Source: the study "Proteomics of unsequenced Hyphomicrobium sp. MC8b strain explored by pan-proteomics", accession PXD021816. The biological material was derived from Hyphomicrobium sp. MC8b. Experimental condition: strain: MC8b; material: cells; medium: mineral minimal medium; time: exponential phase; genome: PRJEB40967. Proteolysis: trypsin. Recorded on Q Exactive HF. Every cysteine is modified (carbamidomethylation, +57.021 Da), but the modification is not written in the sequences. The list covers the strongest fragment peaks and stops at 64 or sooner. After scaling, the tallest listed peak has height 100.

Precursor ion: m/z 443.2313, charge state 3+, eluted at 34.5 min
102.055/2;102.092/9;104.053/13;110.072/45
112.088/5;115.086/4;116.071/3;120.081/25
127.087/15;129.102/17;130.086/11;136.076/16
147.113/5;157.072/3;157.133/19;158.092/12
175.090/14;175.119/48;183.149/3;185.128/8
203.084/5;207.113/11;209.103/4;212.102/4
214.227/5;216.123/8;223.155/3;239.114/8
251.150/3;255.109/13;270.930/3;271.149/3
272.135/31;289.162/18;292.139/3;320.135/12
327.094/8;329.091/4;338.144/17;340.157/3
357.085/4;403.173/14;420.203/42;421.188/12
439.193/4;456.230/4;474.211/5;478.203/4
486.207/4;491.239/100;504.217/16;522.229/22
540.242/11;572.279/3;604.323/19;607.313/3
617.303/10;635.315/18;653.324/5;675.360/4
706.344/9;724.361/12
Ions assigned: 175.119 = y(1), 289.162 = y(2), 420.203 = y(3), 491.239 = y(4), 604.323 = y(5), 675.360 = y(6), 338.144 = b(3), 439.193 = b(4), 540.242 = b(5), 653.324 = b(6), 724.361 = b(7), 158.092 = y(1)-NH3, 271.149 = y(2)-H2O, 272.135 = y(2)-NH3, 403.173 = y(3)-NH3, 474.211 = y(4)-NH3, 320.135 = b(3)-H2O, 522.229 = b(5)-H2O, 635.315 = b(6)-H2O, 706.344 = b(7)-H2O, 102.055 = a(1), 157.133 = int(LA-CO), 175.090 = int(AM-CO), 185.128 = int(LA), 203.084 = int(AM), 209.103 = int(AH), 239.114 = int(HT), 104.053 = imm M, 110.072 = imm H, 112.088 = imm R-NH3
Hits:
1. EAHTTLAIAMNR (very strong, 99%)
Chemical formula: C55H94N18O18S | Share of listed intensity explained: 69% | Neutral mass: 1326.672 Da | Order not fixed by the main ion series: E1-H3